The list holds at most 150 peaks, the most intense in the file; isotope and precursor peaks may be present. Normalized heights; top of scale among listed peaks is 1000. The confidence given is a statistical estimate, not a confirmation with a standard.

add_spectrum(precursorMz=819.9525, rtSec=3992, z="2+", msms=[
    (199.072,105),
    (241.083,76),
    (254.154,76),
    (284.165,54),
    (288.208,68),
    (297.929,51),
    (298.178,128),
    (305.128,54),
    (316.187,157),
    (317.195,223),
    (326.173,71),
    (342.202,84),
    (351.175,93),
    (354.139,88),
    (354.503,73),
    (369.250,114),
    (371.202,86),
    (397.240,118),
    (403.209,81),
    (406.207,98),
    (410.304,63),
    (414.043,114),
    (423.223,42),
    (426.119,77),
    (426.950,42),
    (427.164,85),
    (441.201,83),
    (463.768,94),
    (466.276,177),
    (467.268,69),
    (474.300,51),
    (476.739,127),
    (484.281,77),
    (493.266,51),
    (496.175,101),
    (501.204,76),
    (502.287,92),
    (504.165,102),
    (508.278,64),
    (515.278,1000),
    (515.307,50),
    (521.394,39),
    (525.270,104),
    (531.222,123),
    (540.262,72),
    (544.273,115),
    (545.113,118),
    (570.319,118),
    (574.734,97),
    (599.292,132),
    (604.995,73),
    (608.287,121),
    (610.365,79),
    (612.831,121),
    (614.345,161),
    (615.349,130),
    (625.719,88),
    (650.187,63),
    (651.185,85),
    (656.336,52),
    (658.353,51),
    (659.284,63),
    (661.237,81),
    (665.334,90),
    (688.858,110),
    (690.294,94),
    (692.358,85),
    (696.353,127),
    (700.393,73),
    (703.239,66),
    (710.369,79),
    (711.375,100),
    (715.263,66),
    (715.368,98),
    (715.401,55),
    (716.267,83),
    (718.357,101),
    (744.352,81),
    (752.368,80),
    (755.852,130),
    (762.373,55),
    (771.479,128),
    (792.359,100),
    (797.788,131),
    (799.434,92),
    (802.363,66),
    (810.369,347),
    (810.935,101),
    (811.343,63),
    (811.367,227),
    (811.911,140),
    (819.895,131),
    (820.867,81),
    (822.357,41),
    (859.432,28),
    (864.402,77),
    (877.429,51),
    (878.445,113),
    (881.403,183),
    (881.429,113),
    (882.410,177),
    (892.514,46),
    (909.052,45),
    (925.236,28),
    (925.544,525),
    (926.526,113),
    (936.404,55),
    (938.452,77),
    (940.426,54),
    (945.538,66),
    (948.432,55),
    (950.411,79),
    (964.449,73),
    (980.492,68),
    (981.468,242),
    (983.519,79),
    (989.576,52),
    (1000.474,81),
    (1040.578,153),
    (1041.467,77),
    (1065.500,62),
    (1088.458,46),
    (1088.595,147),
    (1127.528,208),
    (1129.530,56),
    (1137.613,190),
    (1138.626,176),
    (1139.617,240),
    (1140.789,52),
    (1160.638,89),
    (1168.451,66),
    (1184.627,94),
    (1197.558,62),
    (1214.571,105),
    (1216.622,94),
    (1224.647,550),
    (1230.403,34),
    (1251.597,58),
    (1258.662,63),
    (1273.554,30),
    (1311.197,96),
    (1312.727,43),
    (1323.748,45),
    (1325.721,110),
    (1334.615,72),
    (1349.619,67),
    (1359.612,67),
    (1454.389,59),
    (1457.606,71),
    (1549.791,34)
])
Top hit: TLTVSPDPITVPGDVK, probability 90%
Modifications: none
Calculated monoisotopic mass: 1637.8876 Da
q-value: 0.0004
Observed mass: 1637.890 Da
Stretches of unproven order: T1-T3, P8-I9, P12-K16
Labelled peaks:
515.278,y5
614.345,y6
715.401,y7
925.544,y9
1040.578,y10
1137.613,y11
1224.647,y12
612.831,y12++
316.187,b3
502.287,b5
298.178,b3-H2O
397.240,b4-H2O
484.281,b5-H2O
696.353,b7-H2O
810.935,parent-H2O++
326.173,int. DPI
423.223,int. PDPI
615.349,y6 13C
1138.626,y11 13C

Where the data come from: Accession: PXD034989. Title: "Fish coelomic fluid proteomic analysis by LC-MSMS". Digestion enzyme: trypsin. Source instrument: timsTOF Pro.